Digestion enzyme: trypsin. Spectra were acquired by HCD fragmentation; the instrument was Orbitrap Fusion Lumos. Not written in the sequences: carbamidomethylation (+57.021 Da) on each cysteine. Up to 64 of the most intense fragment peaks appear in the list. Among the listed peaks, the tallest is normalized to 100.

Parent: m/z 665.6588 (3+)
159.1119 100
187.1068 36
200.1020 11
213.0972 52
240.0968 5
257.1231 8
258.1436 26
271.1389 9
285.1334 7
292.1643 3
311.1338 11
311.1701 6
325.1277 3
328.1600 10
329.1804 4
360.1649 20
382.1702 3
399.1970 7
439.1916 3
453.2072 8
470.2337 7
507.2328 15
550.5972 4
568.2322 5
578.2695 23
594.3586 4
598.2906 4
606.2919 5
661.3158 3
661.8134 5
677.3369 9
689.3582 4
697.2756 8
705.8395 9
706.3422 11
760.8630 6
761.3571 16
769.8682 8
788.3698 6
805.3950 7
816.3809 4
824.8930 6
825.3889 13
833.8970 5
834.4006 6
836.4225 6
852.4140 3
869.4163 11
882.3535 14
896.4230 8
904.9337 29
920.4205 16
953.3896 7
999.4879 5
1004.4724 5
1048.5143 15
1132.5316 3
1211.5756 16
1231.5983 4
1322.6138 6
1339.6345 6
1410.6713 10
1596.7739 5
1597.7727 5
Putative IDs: {"SVAAQQAQYKDQVAFFHG": "99%"}
Matched intensity: 82%
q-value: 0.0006
Neutral mass: 1993.955 Da
Termini: one end was not made by the enzyme
Peaks accounted for:
mz,ion
159.1119,a2
187.1068,b2
200.1020,AQ internal
213.0972,y2
257.1231,QQ internal
258.1436,b3
271.1389,AAQ internal
285.1334,FH internal
292.1643,YK internal
311.1701,b4-H2O
328.1600,AQQ internal
329.1804,b4
360.1649,y3
399.1970,AAQQ internal
507.2328,y4
578.2695,y5
606.2919,y10^2+
661.3158,y11-H2O^2+
661.8134,y11-NH3^2+
677.3369,y6
705.8395,y12^2+
706.3422,y12^2+ isotope
760.8630,y13-H2O^2+
761.3571,y13-NH3^2+
769.8682,y13^2+
788.3698,y7-NH3
805.3950,y7
824.8930,y14-H2O^2+
825.3889,y14-NH3^2+
833.8970,y14^2+
834.4006,y14^2+ isotope
869.4163,y15^2+
896.4230,y16-NH3^2+
904.9337,y16^2+
920.4205,y8
1048.5143,y9
1211.5756,y10
1322.6138,y11-NH3
1339.6345,y11
1410.6713,y12